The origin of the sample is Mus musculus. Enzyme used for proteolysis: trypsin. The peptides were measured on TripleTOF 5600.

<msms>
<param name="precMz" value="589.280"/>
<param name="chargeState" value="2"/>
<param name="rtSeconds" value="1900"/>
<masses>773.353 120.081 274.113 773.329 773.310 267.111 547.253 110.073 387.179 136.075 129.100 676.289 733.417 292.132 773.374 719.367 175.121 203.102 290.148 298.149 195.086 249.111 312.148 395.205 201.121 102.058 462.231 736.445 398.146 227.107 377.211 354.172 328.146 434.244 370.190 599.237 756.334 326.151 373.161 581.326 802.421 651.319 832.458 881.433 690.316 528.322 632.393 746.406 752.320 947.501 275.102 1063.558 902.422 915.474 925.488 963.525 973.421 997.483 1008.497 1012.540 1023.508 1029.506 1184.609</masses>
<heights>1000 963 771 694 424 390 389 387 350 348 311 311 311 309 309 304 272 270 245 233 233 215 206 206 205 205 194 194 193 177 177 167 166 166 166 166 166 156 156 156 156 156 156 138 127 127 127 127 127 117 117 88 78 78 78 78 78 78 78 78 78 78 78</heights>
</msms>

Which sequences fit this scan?
GSFLPEEQDR
Assignment confidence: 98%

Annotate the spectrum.
120.08 [immonium F], 175.12 [y1], 290.15 [y2], 292.13 [b3], 387.18 [y6^2+], 547.25 [y4], 599.24 [int(PEEQD)], 676.29 [y5], 773.35 [y6]

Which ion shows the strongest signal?
Ion: y6. m/z: 773.353. Corresponds to the last 6 residues (PEEQDR), charge 1+.

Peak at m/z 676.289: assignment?
Ion y5 is the peak at m/z 676.289: the last 5 residues (EEQDR), charge 1+.

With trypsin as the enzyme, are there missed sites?
The peptide contains none.

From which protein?
Kinesin-like protein KIF15 (Kif15, Q6P9L6), residues 479 to 488.